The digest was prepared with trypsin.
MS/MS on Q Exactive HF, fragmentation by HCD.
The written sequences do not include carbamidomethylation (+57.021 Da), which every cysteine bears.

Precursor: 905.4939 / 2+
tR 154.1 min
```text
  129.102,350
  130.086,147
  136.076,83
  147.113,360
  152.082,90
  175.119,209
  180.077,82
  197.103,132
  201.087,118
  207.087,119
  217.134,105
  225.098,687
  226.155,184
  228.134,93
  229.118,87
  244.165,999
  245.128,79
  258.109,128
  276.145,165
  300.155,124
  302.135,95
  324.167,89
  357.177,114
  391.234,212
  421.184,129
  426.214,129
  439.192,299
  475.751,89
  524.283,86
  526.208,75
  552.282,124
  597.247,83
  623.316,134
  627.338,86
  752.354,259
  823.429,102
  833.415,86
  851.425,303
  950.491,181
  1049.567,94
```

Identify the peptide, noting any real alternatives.
HSVDLAEVVVGAEIFPK, 0.99

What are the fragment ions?
129.10 y(1)-H2O
130.09 y(1)-NH3
147.11 y(1)
197.10 a(2)
201.09 AE internal
207.09 b(2)-H2O
217.13 FP-CO internal
225.10 b(2)
226.16 y(2)-H2O
228.13 VGA internal
229.12 DL internal
244.17 y(2)
245.13 FP internal
258.11 GAE internal
300.16 DLA internal
302.14 SVD internal
324.17 b(3)
357.18 VGAE internal
391.23 y(3)
421.18 b(4)-H2O
426.21 b(8)^2+
439.19 b(4)
475.75 b(9)^2+
524.28 a(5)
552.28 b(5)
623.32 b(6)
752.35 b(7)
823.43 b(16)-H2O^2+
833.42 b(8)-H2O
851.43 b(8)
950.49 b(9)
1049.57 b(10)

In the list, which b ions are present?
b2, b3, b4, b5, b6, b7, b8, b9 and b10.

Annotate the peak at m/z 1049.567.
Ion: b(10). m/z: 1049.567. Corresponds to the first 10 residues (HSVDLAEVVV), charge 1+.

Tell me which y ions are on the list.
y1, y2 and y3.